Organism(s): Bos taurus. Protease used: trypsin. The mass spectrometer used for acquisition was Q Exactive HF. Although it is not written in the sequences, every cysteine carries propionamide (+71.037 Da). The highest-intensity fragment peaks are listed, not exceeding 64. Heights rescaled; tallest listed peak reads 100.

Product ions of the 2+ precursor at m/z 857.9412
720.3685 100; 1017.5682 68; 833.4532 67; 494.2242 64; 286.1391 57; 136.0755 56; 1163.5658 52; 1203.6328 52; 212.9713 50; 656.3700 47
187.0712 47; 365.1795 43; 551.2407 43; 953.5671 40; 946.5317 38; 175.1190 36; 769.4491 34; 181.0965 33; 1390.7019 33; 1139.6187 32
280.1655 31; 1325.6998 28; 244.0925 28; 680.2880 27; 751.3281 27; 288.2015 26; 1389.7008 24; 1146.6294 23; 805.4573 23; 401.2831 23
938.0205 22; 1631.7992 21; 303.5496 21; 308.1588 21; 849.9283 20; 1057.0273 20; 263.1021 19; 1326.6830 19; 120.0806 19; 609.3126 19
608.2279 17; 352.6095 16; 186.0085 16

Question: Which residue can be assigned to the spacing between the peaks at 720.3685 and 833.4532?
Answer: The interval measures 113.0847 and matches leucine or isoleucine (L/I), residue mass 113.0841.

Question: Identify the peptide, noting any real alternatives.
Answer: EPVGEGEALLGM(ox)DLLR (0.99)

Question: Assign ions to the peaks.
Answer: 175.1190 y1 | 288.2015 y2 | 401.2831 y3 | 720.3685 y6 | 833.4532 y7 | 946.5317 y8 | 1017.5682 y9 | 1146.6294 y10 | 1203.6328 y11 | 1389.7008 y13 | 656.3700 y6-CH4SO | 769.4491 y7-CH4SO | 953.5671 y9-CH4SO | 1325.6998 y13-CH4SO | 308.1588 b3-H2O | 365.1795 b4-H2O | 494.2242 b5-H2O | 551.2407 b6-H2O | 680.2880 b7-H2O | 751.3281 b8-H2O | 187.0712 internal GE | 244.0925 internal GEG | 286.1391 internal VGE | 1390.7019 y13+i

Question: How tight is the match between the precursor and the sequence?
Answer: Calc. m/z 857.9376, error +4.1 ppm.

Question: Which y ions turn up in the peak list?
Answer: y1, y2, y3, y6, y7, y8, y9, y10, y11 and y13.

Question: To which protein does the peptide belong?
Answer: Secernin-2 (SCRN2, F1N3R0), residues 104 to 119.